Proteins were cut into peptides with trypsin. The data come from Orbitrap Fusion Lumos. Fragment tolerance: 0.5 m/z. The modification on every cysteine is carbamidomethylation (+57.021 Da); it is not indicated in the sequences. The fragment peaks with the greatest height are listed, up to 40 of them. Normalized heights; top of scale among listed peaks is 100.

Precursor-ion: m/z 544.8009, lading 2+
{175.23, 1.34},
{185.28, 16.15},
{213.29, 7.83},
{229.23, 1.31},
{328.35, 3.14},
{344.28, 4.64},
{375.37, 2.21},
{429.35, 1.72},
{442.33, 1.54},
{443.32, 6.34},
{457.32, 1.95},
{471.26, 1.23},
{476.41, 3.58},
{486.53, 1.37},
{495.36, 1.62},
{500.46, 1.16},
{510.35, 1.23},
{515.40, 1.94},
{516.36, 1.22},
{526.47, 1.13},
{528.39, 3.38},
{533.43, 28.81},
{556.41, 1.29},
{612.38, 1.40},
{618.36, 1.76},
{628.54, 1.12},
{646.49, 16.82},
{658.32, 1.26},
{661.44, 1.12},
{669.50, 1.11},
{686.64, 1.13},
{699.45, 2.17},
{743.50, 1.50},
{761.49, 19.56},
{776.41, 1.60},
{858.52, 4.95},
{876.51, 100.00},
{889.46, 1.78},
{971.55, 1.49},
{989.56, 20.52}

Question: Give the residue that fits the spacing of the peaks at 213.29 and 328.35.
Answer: Difference 115.06, in line with aspartate (D) (residue mass 115.03).

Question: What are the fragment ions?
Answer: y1 = 175.23, y3 = 375.37, y4 = 476.41, y5 = 533.43, y6 = 646.49, y7 = 761.49, y8 = 876.51, y9 = 989.56, b2 = 213.29, b3 = 328.35, b4 = 443.32, b5 = 556.41, y8-18 = 858.52, a2 = 185.28, a5 = 528.39

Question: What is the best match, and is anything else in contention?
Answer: VLDDLGTSLR
How sure: 99%
Alternatives: n/a

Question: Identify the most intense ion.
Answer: m/z 876.51 represents y8, namely the last 8 residues (DDLGTSLR), charge 1+.

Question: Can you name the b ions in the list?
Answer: b2, b3, b4 and b5.